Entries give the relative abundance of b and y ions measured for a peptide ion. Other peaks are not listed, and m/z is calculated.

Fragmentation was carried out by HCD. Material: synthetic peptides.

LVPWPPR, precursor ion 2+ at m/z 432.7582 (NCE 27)
175.119 4 "y1"
213.160 10 "b2"
272.172 1 "y2"
278.156 1 "y4^2"
326.682 100 "y5^2"
369.224 73 "y3"
555.304 10 "y4"
652.357 54 "y5"

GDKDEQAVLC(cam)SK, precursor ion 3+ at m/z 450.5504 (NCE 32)
147.113 8 "y1"
173.056 5 "b2"
234.145 32 "y2"
254.133 3 "y4^2"
273.114 3 "b5^2"
301.151 3 "b3"
303.668 3 "y5^2"
337.143 5 "b6^2"
372.662 2 "b7^2"
394.175 58 "y3"
416.178 13 "b4"
507.260 100 "y4"
545.220 16 "b5"
589.298 2 "y10^2"
606.328 41 "y5"
673.279 14 "b6"
677.365 22 "y6"
744.316 17 "b7"
843.384 1 "b8"

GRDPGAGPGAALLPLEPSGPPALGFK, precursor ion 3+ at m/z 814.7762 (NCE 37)
147.113 5 "y1"
214.130 2 "b2"
294.181 4 "y2"
329.157 15 "b3"
351.203 13 "y3"
354.675 4 "b8^2"
365.218 5 "y7^2"
383.186 15 "b9^2"
418.704 34 "b10^2"
437.245 3 "y9^2"
454.223 31 "b11^2"
464.287 12 "y4"
483.231 2 "b5"
485.771 11 "y10^2"
510.765 16 "b12^2"
535.324 3 "y5"
554.268 7 "b6"
567.307 6 "b13^2"
611.290 10 "b7"
615.833 2 "b14^2"
632.377 17 "y6"
655.361 2 "y13^2"
708.342 3 "b8"
729.429 48 "y7"
765.364 8 "b9"
768.445 2 "y15^2"
786.451 32 "y8"
836.401 11 "b10"
873.483 24 "y9"
907.438 47 "b11"
970.536 100 "y10"
1020.522 46 "b12"
1099.578 11 "y11"
1133.606 38 "b13"
1212.662 4 "y12"
1309.715 29 "y13"
1343.743 2 "b15"
1422.799 1 "y14"
1472.786 5 "b16"

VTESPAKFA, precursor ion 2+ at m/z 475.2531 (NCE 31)
201.123 75 "b2"
237.123 25 "y2"
267.158 28 "y5^2"
310.674 6 "y6^2"
330.166 4 "b3"
365.218 47 "y3"
375.195 5 "y7^2"
417.198 6 "b4"
425.719 2 "y8^2"
436.255 13 "y4"
533.308 100 "y5"
585.288 3 "b6"
620.340 75 "y6"
749.383 47 "y7"
850.430 46 "y8"

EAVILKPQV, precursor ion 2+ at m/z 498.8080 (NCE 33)
118.086 3 "y1"
201.087 33 "b2"
246.145 4 "y2"
300.155 11 "b3"
343.198 100 "y3"
349.234 2 "y6^2"
413.239 2 "b4"
471.293 31 "y4"
584.377 38 "y5"
697.461 25 "y6"
796.529 6 "y7"

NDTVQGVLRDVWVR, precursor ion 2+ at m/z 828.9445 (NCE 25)
175.119 14 "y1"
274.187 1 "y2"
331.125 2 "b3"
430.193 1 "b4"
460.267 2 "y3"
559.335 33 "y4"
663.886 2 "y11^2"
674.362 2 "y5"
714.410 100 "y12^2"
983.527 2 "b9"
1098.554 26 "b10"
1197.622 3 "b11"
1383.702 2 "b12"
1482.770 9 "b13"

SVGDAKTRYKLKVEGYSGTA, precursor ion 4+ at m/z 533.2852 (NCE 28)
187.108 54 "b2"
191.103 27 "y2"
244.129 4 "b3"
359.156 4 "b4"
553.801 2 "b10^2"
599.328 11 "b16^3"
610.343 5 "b11^2"
628.339 20 "b17^3"
629.671 2 "y17^3"
647.346 100 "b18^3"
648.678 11 "y18^3"
674.391 4 "b12^2"
681.029 89 "b19^3"
681.701 59 "y19^3"
723.925 4 "b13^2"
816.957 2 "b15^2"
898.489 4 "b16^2"
970.515 5 "b18^2"

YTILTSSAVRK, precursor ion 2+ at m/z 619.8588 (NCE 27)
147.113 9 "y1"
265.118 35 "b2"
303.214 6 "y2"
374.719 3 "y7^2"
378.202 28 "b3"
402.282 5 "y3"
431.261 11 "y8^2"
473.319 7 "y4"
487.803 57 "y9^2"
491.286 11 "b4"
538.327 22 "y10^2"
546.806 4 "b10^2"
560.352 15 "y5"
592.334 5 "b5"
647.383 50 "y6"
679.366 1 "b6"
748.431 100 "y7"
861.515 67 "y8"
974.599 28 "y9"
1075.647 3 "y10"
1092.605 4 "b10"

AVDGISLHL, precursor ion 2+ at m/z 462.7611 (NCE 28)
132.102 1 "y1"
171.113 38 "b2"
269.161 38 "y2"
286.140 9 "b3"
343.161 3 "b4"
382.245 5 "y3"
469.277 20 "y4"
582.361 5 "y5"
639.382 24 "y6"
754.409 100 "y7"
853.478 2 "y8"